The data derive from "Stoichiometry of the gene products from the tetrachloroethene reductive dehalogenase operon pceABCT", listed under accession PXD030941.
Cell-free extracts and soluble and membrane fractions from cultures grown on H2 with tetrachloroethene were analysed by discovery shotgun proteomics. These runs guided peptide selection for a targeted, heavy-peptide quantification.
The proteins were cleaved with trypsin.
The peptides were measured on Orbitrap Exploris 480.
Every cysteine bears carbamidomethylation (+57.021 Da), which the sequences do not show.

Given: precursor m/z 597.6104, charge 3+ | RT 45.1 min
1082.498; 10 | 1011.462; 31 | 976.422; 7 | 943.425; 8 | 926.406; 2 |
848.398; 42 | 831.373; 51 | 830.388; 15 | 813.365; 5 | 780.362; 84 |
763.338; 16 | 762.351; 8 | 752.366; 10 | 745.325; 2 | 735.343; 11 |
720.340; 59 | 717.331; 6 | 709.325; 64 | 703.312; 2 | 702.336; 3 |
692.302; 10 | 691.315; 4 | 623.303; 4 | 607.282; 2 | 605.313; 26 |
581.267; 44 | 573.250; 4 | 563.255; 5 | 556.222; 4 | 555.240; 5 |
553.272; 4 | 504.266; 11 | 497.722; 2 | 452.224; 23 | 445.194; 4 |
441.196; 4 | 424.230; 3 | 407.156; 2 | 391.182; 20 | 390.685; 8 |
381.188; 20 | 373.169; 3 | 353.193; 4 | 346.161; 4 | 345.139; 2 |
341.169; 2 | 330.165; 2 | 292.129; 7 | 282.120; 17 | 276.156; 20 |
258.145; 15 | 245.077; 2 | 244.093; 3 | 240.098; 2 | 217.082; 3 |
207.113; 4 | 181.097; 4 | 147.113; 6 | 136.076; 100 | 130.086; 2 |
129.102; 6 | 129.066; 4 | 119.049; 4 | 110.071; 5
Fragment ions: 147.113 is y1; 276.156 is y2; 391.182 is y3; 504.266 is y4; 605.313 is y5; 720.340 is y6; 848.398 is y7; 1011.462 is y8; 1082.498 is y9; 282.120 is b3; 381.188 is b4; 452.224 is b5; 581.267 is b6; 709.325 is b7; 780.362 is b8; 390.685 is b8²⁺; 943.425 is b9; 129.102 is y1-H2O; 130.086 is y1-NH3; 258.145 is y2-H2O; 373.169 is y3-H2O; 702.336 is y6-H2O; 703.312 is y6-NH3; 830.388 is y7-H2O; 831.373 is y7-NH3; 497.722 is y8-NH3²⁺; 563.255 is b6-H2O; 691.315 is b7-H2O; 692.302 is b7-NH3; 346.161 is b7-H2O²⁺; 762.351 is b8-H2O; 763.338 is b8-NH3; 926.406 is b9-NH3; 353.193 is a4; 424.230 is a5; 553.272 is a6; 752.366 is a8; 217.082 is int DT; 244.093 is int QD; 245.077 is int DE; 292.129 is int YQ; 330.165 is int DTL; 345.139 is int QDT; 407.156 is int YQD; 445.194 is int DTLD; 110.071 is imm(H); 136.076 is imm(Y)
Suggested sequence: SGHVAEQAYQDTLDEK - confident
Formula: C75H115N21O30 | Explained intensity: 91% | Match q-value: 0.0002 | Precursor neutral mass: 1789.809 Da | Specificity: one end was not made by the enzyme | Residues whose order the peaks leave open: S1-H3